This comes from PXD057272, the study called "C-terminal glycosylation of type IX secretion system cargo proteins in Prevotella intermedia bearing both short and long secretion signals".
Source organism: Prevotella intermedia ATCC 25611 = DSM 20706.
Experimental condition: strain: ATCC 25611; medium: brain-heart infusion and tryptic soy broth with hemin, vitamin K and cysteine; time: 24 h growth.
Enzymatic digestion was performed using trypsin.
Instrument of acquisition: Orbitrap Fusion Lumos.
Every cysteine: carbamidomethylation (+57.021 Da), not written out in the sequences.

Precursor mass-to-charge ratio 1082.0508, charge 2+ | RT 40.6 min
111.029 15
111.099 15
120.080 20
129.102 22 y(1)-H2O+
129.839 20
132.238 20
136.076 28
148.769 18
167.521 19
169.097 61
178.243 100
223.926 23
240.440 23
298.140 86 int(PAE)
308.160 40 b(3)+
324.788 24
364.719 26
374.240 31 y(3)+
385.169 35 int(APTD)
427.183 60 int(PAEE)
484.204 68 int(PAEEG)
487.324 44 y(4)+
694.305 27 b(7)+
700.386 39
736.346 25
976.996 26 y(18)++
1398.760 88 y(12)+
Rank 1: [Gln->pyro-Glu]-QVPAEEGAPTDNKDIQLNLK
How sure: 90%
PTMs: cyclisation to pyroglutamate on the N-terminus
Mass error: +0.7 ppm
Explained intensity: 53%
Backbone bonds with an ion: 6 of 19
Precursor neutral mass: 2162.087 Da